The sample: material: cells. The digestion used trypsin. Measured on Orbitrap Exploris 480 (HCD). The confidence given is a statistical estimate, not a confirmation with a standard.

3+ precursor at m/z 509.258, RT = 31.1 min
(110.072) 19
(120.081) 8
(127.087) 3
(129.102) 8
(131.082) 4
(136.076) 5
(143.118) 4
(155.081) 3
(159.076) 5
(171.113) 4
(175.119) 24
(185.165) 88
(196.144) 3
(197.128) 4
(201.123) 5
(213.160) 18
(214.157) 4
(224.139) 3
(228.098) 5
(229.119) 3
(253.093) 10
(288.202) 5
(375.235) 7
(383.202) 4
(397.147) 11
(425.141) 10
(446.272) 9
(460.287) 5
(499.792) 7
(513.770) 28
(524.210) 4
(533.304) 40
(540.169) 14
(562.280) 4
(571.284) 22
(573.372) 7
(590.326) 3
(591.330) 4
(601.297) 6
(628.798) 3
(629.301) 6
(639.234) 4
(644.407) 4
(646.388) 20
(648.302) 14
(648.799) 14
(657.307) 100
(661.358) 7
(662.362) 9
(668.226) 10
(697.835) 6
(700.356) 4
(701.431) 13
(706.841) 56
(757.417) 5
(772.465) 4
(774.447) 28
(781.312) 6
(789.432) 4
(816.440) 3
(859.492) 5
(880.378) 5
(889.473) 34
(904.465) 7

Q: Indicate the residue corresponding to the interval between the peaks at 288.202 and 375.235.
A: The gap amounts to 87.033; the matching residue is serine (S) at residue mass 87.032.

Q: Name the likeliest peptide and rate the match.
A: IVGDDHDQISASIR
Certainty: 0.99

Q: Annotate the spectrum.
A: 110.072: H immonium | 131.082: internal-SA-CO | 159.076: internal-SA | 175.119: y(1)+ | 185.165: a(2)+ | 201.123: internal-IS | 213.160: b(2)+ | 253.093: internal-DH | 288.202: y(2)+ | 375.235: y(3)+ | 425.141: internal-GDDH | 446.272: y(4)+ | 513.770: y(9)++ | 533.304: y(5)+ | 562.280: y(10)-H2O++ | 571.284: y(10)++ | 628.798: y(11)++ | 646.388: y(6)+ | 648.302: y(12)-H2O++ | 648.799: y(12)-NH3++ | 657.307: y(12)++ | 697.835: y(13)-H2O++ | 706.841: y(13)++ | 757.417: y(7)-NH3+ | 774.447: y(7)+ | 880.378: b(8)+ | 889.473: y(8)+

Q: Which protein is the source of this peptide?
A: Molybdopterin binding domain (Pden_1980, A1B3H8), residues 46 to 59.